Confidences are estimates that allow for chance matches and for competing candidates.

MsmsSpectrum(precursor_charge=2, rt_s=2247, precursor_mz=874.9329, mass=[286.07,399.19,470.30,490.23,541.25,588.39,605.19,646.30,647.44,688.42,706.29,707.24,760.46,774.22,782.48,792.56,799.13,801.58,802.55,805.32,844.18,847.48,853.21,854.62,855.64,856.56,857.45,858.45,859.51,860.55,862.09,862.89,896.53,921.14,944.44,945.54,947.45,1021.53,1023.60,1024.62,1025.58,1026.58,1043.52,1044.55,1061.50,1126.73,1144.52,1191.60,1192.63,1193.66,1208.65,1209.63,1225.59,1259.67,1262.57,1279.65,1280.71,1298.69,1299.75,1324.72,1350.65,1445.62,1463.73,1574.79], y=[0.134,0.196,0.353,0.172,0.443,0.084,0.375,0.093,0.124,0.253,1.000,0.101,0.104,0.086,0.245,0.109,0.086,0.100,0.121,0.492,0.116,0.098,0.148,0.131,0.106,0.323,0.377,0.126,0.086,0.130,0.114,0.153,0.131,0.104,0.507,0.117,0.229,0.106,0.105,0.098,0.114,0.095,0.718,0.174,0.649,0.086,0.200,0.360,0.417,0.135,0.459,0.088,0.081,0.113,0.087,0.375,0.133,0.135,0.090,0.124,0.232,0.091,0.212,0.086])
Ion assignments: 490.23 y(3) +WER, 605.19 y(4) +D, 706.29 y(5) +T, 805.32 y(6) +V, 947.45 y(8) +AA, 1061.50 y(9) +N, 1208.65 y(10) +F, 1279.65 y(11) +A, 1350.65 y(12) +A, 1463.73 y(13) +L, 286.07 b(2) +[Carbamidomethyl]-VE, 399.19 b(3) +L, 470.30 b(4) +A, 541.25 b(5) +A, 688.42 b(6) +F, 944.44 b(9) +NAA, 1043.52 b(10) +V, 1144.52 b(11) +T, 1259.67 b(12) +D, 1445.62 b(13) +W, 1574.79 b(14) +E, 1262.57 y(11)-NH3, 1025.58 b(10)-H2O, 707.24 y(5) iso1, 945.54 b(9) iso1, 1044.55 b(10) iso1, 1209.63 y(10) iso1, 1280.71 y(11) iso1
What it could be:
1. [Carbamidomethyl]-VELAAFNAAVTDWER	75%
2. anything else	25%
Neutral mass: 1747.851 Da

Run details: This one is from Mycobacterium tuberculosis variant bovis BCG. Proteins were cut into peptides with trypsin. The instrument was LTQ Orbitrap Velos Pro. MS2 resolution: low (0.5 m/z tolerance).